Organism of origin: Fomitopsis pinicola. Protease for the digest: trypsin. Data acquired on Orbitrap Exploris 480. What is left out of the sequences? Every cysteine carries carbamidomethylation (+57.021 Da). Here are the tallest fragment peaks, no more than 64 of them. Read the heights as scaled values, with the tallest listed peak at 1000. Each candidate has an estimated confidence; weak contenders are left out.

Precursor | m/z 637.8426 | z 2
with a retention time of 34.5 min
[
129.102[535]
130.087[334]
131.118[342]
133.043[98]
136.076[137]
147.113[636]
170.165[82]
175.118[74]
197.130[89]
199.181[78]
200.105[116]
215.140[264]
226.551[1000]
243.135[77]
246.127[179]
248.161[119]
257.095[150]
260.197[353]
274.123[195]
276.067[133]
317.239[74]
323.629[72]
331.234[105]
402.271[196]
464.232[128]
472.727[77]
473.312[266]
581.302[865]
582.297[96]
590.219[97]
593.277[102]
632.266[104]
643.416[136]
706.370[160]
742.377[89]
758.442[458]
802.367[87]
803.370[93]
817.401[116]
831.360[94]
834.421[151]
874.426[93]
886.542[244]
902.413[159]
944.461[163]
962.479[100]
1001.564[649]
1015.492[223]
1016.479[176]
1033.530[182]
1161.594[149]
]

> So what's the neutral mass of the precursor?
It comes to 1273.671 Da, via (m/z − 1.00728) × 2.

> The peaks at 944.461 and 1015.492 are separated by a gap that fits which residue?
Measured gap 71.031 versus residue mass 71.037: a match to alanine (A).

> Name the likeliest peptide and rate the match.
* ICDKDAVAAALK	0.99

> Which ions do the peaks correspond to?
147.11 y1, 260.20 y2, 331.23 y3, 402.27 y4, 473.31 y5, 643.42 y7, 758.44 y8, 886.54 y9, 1001.56 y10, 1161.59 y11, 581.30 y11++, 274.12 b2, 632.27 b5, 944.46 b9, 472.73 b9++, 1015.49 b10, 129.10 y1-H2O, 130.09 y1-NH3, 246.13 a2, 276.07 int. CD, 133.04 immonium C(cam)

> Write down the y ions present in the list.
y1, y2, y3, y4, y5, y7, y8, y9, y10 and y11.

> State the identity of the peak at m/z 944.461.
The peak at m/z 944.461 is b9: the first 9 residues (ICDKDAVAA), charge 1+.

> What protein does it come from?
Formate dehydrogenase (FOMPIDRAFT_1039841, S8G416, Fomitopsis schrenkii), residues 259 to 270.

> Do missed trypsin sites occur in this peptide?
The number of missed sites is 1: after K4.